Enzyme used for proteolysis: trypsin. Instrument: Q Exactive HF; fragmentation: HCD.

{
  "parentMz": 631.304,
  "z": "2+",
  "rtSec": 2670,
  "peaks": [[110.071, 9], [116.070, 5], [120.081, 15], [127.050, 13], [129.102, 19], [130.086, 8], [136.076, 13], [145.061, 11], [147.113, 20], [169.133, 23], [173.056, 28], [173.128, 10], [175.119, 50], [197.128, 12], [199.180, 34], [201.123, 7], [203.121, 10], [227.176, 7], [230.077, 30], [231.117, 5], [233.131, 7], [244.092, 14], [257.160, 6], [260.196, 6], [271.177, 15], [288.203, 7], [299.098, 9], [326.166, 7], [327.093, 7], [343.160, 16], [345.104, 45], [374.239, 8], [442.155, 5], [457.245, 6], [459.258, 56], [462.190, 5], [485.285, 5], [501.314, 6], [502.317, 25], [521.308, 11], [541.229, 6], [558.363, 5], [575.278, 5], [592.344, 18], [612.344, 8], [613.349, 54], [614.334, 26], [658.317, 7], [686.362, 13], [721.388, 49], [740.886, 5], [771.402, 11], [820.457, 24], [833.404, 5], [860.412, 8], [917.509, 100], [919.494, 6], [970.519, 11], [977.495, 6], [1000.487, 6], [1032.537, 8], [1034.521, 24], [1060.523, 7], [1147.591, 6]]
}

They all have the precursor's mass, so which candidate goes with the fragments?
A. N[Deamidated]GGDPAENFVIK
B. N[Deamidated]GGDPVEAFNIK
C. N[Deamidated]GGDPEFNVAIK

Answer: B (N[Deamidated]GGDPVEAFNIK). Compare the matched b and y ions: 10 for A, 15 for B and 10 for C.

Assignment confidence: near certain, 99%
Ion assignments: y8 917.509, y8²⁺ 459.258, y6 721.388, b4 345.104, b3 230.077, b2 173.056, y7 820.457, int PV-CO 169.133, y1 147.113, y1-H2O 129.102, y5 592.344, imm(F) 120.081, int PV 197.128, a2 145.061, y4 521.308, y3 374.239, y1-NH3 130.086, y9 1032.537, b4-H2O 327.093, int PVEAFN 658.317, b6 541.229, y2 260.196, b5 442.155